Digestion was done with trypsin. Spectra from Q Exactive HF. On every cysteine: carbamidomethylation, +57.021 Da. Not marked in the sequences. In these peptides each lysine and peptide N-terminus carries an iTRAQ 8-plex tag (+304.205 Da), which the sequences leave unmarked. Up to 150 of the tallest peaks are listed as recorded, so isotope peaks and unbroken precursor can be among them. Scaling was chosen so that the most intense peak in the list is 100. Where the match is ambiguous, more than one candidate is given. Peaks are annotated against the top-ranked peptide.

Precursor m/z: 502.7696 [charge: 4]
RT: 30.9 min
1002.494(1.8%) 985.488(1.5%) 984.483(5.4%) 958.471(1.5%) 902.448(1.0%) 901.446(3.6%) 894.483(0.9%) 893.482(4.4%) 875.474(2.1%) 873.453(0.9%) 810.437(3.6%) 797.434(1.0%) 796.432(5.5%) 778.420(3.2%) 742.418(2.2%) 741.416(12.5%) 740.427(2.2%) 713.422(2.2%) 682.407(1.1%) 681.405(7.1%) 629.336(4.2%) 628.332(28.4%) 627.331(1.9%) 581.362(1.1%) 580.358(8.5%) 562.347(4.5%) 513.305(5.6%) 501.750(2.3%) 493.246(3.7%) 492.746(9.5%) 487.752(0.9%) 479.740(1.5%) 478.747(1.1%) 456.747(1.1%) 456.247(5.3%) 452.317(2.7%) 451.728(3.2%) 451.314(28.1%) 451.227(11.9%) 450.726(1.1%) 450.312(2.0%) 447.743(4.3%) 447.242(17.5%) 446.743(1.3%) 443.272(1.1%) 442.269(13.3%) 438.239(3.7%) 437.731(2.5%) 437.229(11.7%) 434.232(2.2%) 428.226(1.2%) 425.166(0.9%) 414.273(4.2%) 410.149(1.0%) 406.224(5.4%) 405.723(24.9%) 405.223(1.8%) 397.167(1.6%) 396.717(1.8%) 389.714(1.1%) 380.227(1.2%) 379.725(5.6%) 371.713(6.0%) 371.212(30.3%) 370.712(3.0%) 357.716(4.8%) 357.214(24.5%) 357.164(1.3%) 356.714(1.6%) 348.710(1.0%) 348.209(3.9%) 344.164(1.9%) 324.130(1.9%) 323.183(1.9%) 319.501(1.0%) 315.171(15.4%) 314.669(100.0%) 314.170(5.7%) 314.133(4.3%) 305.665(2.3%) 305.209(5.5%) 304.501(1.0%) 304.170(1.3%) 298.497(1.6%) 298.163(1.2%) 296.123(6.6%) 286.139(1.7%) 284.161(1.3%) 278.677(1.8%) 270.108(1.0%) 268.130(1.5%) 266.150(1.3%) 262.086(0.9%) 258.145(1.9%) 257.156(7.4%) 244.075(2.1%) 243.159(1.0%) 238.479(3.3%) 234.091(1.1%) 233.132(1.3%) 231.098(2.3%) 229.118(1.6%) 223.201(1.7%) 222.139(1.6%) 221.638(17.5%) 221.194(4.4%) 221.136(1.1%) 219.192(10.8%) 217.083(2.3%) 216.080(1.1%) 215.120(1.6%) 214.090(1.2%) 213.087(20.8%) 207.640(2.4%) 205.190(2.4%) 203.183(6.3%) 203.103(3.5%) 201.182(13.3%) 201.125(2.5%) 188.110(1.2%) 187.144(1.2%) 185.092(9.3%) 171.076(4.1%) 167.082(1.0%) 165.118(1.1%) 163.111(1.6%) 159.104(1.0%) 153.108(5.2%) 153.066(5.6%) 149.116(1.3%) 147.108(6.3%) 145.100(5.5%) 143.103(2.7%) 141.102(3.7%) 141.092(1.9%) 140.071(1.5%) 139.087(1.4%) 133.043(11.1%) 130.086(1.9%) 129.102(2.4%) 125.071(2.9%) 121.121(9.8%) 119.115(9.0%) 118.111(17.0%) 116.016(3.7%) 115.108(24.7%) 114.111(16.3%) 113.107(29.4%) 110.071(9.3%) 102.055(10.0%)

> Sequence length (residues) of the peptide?
It contains 12 residues.

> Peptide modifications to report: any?
No.

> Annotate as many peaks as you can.
451.314 = y1 +K, 580.358 = y2 +E, 681.405 = y3 +T, 796.432 = y4 +D, 893.482 = y5 +P, 447.242 = y5^2+, 442.269 = b1 +H, 221.638 = b1^2+, 513.305 = b2 +A, 257.156 = b2^2+, 628.332 = b3 +D, 314.669 = b3^2+, 741.416 = b4 +I, 371.212 = b4^2+, 901.446 = b5 +C, 451.227 = b5^2+, 1002.494 = b6 +T, 562.347 = y2-H2O, 778.420 = y4-H2O, 389.714 = y4-H2O^2+, 875.474 = y5-H2O, 438.239 = y5-H2O^2+, 305.665 = b3-H2O^2+, 984.483 = b6-H2O, 492.746 = b6-H2O^2+, 414.273 = a1, 713.422 = a4, 873.453 = a5, 185.092 = int PD-CO, 201.125 = int DI-CO, 203.103 = int TE-CO, 213.087 = int PD, 217.083 = int DT, 229.118 = int DI, 231.098 = int TE, 234.091 = int CT-CO, 244.075 = int CT-H2O, 262.086 = int CT, 296.123 = int PDT-H2O, 314.133 = int PDT, 102.055 = E immonium, 110.071 = H immonium, 133.043 = C(cam) immonium, 305.209 = tag ion, 113.107 = reporter, 114.111 = reporter, 115.108 = reporter, 118.111 = reporter, 119.115 = reporter, 121.121 = reporter, 214.090 = int PD isotope, 222.139 = b1^2+ isotope, 315.171 = b3^2+ isotope, 371.713 = b4^2+ isotope, 443.272 = b1 isotope, 447.743 = y5^2+ isotope, 451.728 = b5^2+ isotope, 452.317 = y1 isotope, 493.246 = b6-H2O^2+ isotope, 581.362 = y2 isotope, 629.336 = b3 isotope, 682.407 = y3 isotope, 742.418 = b4 isotope, 797.434 = y4 isotope, 894.483 = y5 isotope, 902.448 = b5 isotope, 985.488 = b6-H2O isotope

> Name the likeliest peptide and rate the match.
HADICTLPDTEK (firm)

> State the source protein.
Albumin (ALB, P02769, Bos taurus), residues 533 to 544 (shared; other genes: 3).